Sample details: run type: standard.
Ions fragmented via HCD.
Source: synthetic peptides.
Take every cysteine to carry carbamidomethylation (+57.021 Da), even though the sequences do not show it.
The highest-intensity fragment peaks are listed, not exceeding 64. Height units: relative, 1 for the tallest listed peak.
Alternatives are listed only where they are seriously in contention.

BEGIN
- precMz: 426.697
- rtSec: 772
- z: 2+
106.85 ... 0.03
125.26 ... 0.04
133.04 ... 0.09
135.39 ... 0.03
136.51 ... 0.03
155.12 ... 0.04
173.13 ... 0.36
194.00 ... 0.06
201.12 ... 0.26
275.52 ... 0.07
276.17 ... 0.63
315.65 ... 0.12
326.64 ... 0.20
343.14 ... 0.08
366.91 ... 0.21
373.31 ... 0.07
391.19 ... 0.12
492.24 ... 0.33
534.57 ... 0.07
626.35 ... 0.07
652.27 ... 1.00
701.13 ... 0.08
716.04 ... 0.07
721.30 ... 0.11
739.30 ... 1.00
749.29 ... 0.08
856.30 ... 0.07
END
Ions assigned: 276.17 = y2 +TR, 391.19 = y3 +D, 492.24 = y4 +T, 652.27 = y5 +C, 326.64 = y5²⁺, 739.30 = y6 +S, 201.12 = b2 +LS, 721.30 = y6-H2O, 343.14 = b3-H2O, 173.13 = a2, 133.04 = immonium C(cam)
Best hit: LSCTDTR
Probability correct: 99%
Elemental formula: C32H57N11O14S
Measured neutral mass: 851.379 Da
Residues the ladder does not order: T6-R7